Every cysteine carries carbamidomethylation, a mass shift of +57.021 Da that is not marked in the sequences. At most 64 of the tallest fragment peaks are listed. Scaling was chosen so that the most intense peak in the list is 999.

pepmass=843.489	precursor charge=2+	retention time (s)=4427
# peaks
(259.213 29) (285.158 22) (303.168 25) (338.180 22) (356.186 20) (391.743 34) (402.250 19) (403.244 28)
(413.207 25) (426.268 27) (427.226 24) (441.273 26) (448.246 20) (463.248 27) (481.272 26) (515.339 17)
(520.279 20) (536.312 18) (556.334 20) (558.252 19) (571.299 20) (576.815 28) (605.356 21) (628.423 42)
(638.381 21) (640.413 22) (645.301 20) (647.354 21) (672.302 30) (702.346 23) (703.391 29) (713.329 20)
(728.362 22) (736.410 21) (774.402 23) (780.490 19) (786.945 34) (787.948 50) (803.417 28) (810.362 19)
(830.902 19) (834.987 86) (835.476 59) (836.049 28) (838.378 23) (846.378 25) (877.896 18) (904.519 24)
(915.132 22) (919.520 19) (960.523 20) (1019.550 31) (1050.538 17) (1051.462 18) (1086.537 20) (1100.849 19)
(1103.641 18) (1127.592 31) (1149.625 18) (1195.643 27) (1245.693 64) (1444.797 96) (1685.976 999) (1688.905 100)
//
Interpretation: IKQAGGLDFQLLGIGR
Probability correct: 90%
Modified residues: none
Chemical formula: C76H128N22O21
Calculated monoisotopic mass: 1684.9624 Da
Intensity explained: 50%
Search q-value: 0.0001
Annotation: 402.250 [y4], 481.272 [b5-NH3], 515.339 [y5], 628.423 [y6], 786.945 [y15++], 834.987 [precursor-NH3++], 1245.693 [y12], 1444.797 [y14], 1685.976 [precursor]

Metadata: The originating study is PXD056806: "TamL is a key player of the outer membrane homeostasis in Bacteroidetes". Taxonomy: Flavobacterium johnsoniae. Sample conditions: medium: CYE medium. Proteolysis was carried out with trypsin. Data acquired on timsTOF Pro.